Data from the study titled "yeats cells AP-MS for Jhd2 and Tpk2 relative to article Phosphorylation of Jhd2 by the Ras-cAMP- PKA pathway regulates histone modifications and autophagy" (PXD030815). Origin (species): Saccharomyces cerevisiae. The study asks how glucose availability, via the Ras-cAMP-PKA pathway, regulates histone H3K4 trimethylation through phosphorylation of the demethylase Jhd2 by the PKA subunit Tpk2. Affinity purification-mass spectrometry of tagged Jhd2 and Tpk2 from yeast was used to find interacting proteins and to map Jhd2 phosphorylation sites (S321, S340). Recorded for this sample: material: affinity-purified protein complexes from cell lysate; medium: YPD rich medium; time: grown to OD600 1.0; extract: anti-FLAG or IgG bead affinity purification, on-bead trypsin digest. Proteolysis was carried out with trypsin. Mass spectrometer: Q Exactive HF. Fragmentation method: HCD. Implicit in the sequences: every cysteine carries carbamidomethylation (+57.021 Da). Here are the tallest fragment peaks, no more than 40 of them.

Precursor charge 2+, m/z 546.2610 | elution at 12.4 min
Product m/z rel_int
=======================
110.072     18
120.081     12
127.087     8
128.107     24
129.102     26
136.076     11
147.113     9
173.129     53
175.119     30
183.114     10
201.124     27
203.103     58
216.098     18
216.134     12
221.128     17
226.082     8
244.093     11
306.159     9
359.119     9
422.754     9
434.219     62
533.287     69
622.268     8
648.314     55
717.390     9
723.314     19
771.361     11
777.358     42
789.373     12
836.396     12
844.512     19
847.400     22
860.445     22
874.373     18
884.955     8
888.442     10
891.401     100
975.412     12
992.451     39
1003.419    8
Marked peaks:
y_1+: 175.119
y_2+: 306.159
y_4+: 434.219
y_5+: 533.287
y_6+: 648.314
y_7+: 777.358
y_8+: 891.401
y_9+: 992.451
b_2+: 201.124
y_8-NH3+: 874.373
b_2-H2O+: 183.114
a_2+: 173.129
internal-TN: 216.098
internal-NE-H2O: 226.082
internal-NE: 244.093
internal-NED: 359.119
Top candidate: VTNEDVGAMR
Confidence: 99%
Formula: C43H74N14O17S
Precursor mass error: -0.2 ppm
Bond coverage: 8 of 9
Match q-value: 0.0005
Source protein: ATP-dependent RNA helicase eIF4A (TIF1, P10081)
Protein positions: 364-373
Cleavage: one end was not made by the enzyme
Residues the ladder does not order: G7-A8